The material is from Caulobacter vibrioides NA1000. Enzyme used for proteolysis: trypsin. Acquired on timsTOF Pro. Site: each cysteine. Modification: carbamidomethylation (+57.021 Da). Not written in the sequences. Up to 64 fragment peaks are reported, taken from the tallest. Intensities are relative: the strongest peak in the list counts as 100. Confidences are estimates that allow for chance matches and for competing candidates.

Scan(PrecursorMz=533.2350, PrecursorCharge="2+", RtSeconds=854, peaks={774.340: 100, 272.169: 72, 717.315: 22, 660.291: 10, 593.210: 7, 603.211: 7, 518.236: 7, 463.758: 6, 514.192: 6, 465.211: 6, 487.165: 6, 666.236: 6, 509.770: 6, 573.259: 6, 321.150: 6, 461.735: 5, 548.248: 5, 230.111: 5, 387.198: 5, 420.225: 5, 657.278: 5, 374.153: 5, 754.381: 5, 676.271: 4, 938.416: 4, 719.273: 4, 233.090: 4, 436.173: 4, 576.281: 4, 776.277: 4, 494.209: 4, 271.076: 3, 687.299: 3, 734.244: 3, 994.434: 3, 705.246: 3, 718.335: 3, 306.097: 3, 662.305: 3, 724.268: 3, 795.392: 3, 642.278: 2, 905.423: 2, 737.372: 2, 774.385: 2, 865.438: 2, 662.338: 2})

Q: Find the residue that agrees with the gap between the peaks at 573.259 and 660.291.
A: The two peaks differ by 87.032; this matches serine (S), residue mass 87.032.

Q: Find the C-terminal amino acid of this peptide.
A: Arginine, symbol R.

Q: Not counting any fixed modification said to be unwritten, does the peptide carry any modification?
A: Modifications to report: none.

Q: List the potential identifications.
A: AGYGGSADDPR 99%

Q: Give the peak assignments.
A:
- y2, 272.169
- y3, 387.198
- y5, 573.259
- y6, 660.291
- y7, 717.315
- y8, 774.340
- y10, 994.434
- y6-18, 642.278
- b9-18, 776.277

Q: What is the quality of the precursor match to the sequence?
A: +2.9 ppm, based on a calculated m/z of 533.2334.